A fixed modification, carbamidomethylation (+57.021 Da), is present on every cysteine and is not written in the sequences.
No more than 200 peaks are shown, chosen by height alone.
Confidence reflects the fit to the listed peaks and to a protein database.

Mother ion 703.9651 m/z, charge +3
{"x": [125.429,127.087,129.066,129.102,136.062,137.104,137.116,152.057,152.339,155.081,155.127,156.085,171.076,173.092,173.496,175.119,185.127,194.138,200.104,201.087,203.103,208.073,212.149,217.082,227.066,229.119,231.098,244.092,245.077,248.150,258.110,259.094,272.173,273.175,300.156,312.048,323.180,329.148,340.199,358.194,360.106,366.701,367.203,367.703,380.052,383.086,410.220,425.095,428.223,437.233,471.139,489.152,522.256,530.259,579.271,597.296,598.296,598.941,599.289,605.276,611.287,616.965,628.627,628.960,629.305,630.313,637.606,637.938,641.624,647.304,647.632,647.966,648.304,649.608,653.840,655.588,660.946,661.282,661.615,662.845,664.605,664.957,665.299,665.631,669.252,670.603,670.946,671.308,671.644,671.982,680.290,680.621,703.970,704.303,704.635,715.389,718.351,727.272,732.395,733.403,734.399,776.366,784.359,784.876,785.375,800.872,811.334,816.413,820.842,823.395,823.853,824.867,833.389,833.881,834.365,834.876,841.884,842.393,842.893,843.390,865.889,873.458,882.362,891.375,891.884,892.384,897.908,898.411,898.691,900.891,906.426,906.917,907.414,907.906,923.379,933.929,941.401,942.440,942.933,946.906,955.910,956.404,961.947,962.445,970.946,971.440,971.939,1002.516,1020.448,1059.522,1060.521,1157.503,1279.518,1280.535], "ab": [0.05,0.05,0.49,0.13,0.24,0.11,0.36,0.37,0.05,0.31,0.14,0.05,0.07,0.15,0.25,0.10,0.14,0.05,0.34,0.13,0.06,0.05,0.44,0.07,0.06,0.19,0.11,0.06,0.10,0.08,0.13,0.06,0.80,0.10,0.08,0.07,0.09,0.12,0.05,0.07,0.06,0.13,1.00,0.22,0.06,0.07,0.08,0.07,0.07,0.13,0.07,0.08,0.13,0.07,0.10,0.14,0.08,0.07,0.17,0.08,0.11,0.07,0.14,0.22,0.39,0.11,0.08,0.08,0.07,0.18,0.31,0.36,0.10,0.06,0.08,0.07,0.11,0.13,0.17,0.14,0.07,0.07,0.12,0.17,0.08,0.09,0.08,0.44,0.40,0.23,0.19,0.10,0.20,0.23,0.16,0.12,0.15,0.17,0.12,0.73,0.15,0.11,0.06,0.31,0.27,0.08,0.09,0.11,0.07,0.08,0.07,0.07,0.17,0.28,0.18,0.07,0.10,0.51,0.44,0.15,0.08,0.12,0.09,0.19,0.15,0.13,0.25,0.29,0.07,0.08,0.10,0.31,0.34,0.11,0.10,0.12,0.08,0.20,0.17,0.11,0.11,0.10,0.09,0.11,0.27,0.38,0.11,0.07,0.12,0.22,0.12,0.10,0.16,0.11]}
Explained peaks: 155.13 [y1] | 212.15 [y2] | 733.40 [y6] | 367.20 [y6^2] | 971.44 [y8] | 1157.50 [y10] | 579.27 [y10^2] | 647.30 [y11^2] | 776.37 [y13^2] | 833.88 [y14^2] | 891.38 [y15^2] | 955.91 [y16^2] | 637.61 [y16^3] | 661.28 [y17^3] | 680.29 [y18^3] | 129.07 [b2] | 200.10 [b3] | 329.15 [b4] | 820.84 [b15^2] | 137.12 [y1-H2O] | 194.14 [y2-H2O] | 323.18 [y3-H2O] | 715.39 [y6-H2O] | 358.19 [y6-H2O^2] | 816.41 [y7-H3PO4] | 873.46 [y8-H3PO4] | 437.23 [y8-H3PO4^2] | 1002.52 [y9-H3PO4] | 1059.52 [y10-H3PO4] | 530.26 [y10-H3PO4^2] | 662.85 [y12-H3PO4^2] | 784.88 [y14-H3PO4^2] | 824.87 [y14-H2O^2] | 842.39 [y15-H3PO4^2] | 882.36 [y15-H2O^2] | 906.92 [y16-H3PO4^2] | 946.91 [y16-H2O^2] | 942.44 [y17-H3PO4^2] | 970.95 [y18-H3PO4^2] | 1279.52 [b13-H3PO4] | 900.89 [b17-H3PO4^2] | 941.40 [b17-NH3^2] | 671.31 [precursor-H3PO4^3] | 703.97 [precursor^3] | 173.09 [AE-CO internal] | 201.09 [AE internal] | 217.08 [ED-CO internal] | 227.07 [ED-H2O internal] | 231.10 [EE-CO internal] | 244.09 [GEG internal] | 245.08 [ED internal] | 258.11 [GAE internal] | 259.09 [EE internal] | 360.11 [EDD internal] | 489.15 [EDDE internal] | 522.26 [PR[+10.0083]EE internal] | 367.70 [y6^2 13C] | 637.94 [y16^3 13C] | 661.62 [y17^3 13C] | 671.64 [precursor-H3PO4^3 13C] | 671.98 [precursor-H3PO4^3 13C2] | 680.62 [y18^3 13C] | 704.30 [precursor^3 13C] | 704.64 [precursor^3 13C2] | 734.40 [y6 13C] | 785.38 [y14-H3PO4^2 13C] | 842.89 [y15-H3PO4^2 13C] | 843.39 [y15-H3PO4^2 13C2] | 891.88 [y15^2 13C] | 892.38 [y15^2 13C2] | 907.41 [y16-H3PO4^2 13C] | 907.91 [y16-H3PO4^2 13C2] | 942.93 [y17-H3PO4^2 13C] | 956.40 [y16^2 13C] | 1060.52 [y10-H3PO4 13C] | 1280.54 [b13-H3PO4 13C]
Interpretation: AGAEDDEEK[+8.0142]GEGT[+79.9663]PR[+10.0083]EEGK[+8.0142]
Assignment confidence: 99%
Other candidates: none
PTMs: a heavy SILAC label on K9, phosphorylation on T13, a heavy SILAC label on R15 and a heavy SILAC label on K19; Theoretical neutral mass: 2108.8746 Da; Mass error: -0.5 ppm; Bonds covered: 13 of 18; Protein: Zinc finger CCCH domain-containing protein 18 (ZC3H18, Q86VM9); Position in protein: 150-168; Neutral mass: 2108.873 Da

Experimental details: This sample is of Homo sapiens origin. Measurements were performed with Orbitrap Fusion as the instrument.